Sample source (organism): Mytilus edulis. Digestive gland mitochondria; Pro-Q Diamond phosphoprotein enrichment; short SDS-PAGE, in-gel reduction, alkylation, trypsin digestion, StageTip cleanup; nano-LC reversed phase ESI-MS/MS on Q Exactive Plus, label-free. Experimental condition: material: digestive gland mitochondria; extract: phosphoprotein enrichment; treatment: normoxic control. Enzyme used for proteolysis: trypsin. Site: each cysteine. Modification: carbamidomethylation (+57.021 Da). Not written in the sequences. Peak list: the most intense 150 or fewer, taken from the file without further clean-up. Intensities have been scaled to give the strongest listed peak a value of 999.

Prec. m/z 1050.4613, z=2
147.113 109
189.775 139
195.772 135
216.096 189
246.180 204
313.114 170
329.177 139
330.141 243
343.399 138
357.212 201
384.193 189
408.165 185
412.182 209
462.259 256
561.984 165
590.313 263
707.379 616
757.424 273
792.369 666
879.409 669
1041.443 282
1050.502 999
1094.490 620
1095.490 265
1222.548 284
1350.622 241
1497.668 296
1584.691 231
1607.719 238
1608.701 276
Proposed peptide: QSNVSSM[Oxidation]QQNTSSDQSEVK
ID confidence: 0.99
Chemical formula: C80H134N26O38S; Calculated mass: 2098.9073 Da; Precursor mass error: +0.4 ppm; Matched intensity: 63%; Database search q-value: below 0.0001; Taxon: Mytilus edulis; Measured neutral mass: 2098.908 Da; Residues the ladder does not order: Q1-S2, V4-S5, N10-T11, S13-D14, S16-E17
Fragment assignments: 147.11 y1, 216.10 b2, 246.18 y2, 313.11 b3-NH3, 330.14 b3, 357.21 y3-H2O, 412.18 b4-NH3, 462.26 y4, 590.31 y5, 792.37 y7, 879.41 y8, 1041.44 p-H2O++, 1094.49 y10, 1095.49 y10 isotope, 1222.55 y11, 1350.62 y12, 1497.67 y13, 1584.69 y14, 1607.72 y15-CH4SO